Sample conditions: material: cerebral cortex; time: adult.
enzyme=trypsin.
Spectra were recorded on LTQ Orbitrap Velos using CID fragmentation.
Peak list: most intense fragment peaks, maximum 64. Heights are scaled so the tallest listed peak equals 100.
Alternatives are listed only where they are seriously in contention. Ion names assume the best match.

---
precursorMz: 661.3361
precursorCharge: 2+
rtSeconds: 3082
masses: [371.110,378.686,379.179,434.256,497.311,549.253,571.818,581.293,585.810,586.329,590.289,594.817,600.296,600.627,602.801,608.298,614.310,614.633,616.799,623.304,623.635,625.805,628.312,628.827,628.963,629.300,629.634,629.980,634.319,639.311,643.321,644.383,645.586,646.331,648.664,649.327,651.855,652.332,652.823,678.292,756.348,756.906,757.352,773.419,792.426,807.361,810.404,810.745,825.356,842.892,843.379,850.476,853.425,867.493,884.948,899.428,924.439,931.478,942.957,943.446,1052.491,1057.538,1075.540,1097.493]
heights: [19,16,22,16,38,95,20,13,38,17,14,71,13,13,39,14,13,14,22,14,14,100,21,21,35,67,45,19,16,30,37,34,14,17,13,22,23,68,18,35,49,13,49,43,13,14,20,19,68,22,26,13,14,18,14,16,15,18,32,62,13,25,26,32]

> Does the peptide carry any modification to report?
No modifications to list.

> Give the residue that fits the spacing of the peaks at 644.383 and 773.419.
Difference 129.036, in line with glutamate (E) (residue mass 129.043).

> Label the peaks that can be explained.
549.253: y6+, 678.292: y7+, 825.356: y8+, 924.439: y9+, 1052.491: y10+, 497.311: b5+, 644.383: b6+, 773.419: b7+, 931.478: b9+, 1075.540: b11+, 807.361: y8-H2O+, 1057.538: b11-H2O+, 652.332: p-H2O++, 652.823: p-NH3++

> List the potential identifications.
AVVQVFEGTSGID
Confidence: firm

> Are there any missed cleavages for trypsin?
No missed cleavages.

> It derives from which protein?
V-type proton ATPase subunit B, brain isoform (ATP6V1B2, P21281), residues 94 to 106.